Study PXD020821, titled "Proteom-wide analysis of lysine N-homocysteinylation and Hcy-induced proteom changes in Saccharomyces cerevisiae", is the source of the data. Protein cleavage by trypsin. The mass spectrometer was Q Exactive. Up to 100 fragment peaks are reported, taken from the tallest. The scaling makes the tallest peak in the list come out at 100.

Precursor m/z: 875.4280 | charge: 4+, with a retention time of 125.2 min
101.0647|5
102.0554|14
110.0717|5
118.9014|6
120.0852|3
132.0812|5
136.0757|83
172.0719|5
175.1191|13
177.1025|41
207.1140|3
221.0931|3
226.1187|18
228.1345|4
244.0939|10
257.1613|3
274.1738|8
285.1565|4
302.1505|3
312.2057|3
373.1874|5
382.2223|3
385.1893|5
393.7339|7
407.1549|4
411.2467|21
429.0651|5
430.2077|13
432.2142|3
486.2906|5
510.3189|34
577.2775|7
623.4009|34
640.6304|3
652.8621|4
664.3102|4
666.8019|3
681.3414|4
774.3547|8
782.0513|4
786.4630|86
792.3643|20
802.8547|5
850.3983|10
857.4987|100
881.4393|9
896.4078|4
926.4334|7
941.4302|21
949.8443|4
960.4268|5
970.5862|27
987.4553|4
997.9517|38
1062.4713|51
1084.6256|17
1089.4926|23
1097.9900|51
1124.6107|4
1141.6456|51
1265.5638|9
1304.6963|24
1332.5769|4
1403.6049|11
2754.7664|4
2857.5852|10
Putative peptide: (cam)-FPQFSQPAEGYHGTIYNEAYGNLAYIVHVR [moderate]
Ions assigned:
ion	m/z
imm. E	102.0554
imm. H	110.0717
imm. Y	136.0757
internal GN	172.0719
y(1)	175.1191
a(1)	177.1025
internal GY	221.0931
internal PQ	226.1187
internal NL	228.1345
internal NE	244.0939
y(2)-NH3	257.1613
internal GNL	285.1565
b(2)	302.1505
y(5) 2+	312.2057
internal PQF	373.1874
y(6) 2+	393.7339
internal YNE	407.1549
y(3)	411.2467
b(3)	430.2077
y(4)	510.3189
b(4)	577.2775
y(5)	623.4009
y(11) 2+	652.8621
b(5)	664.3102
b(6)-H2O	774.3547
y(6)	786.4630
b(6)	792.3643
b(14) 2+	802.8547
b(15)-H2O 2+	850.3983
y(7)	857.4987
y(8)	970.5862
b(17) 2+	997.9517
b(18) 2+	1062.4713
y(9)	1084.6256
b(9)	1089.4926
b(19) 2+	1097.9900
y(10)-NH3	1124.6107
y(10)	1141.6456
y(11)	1304.6963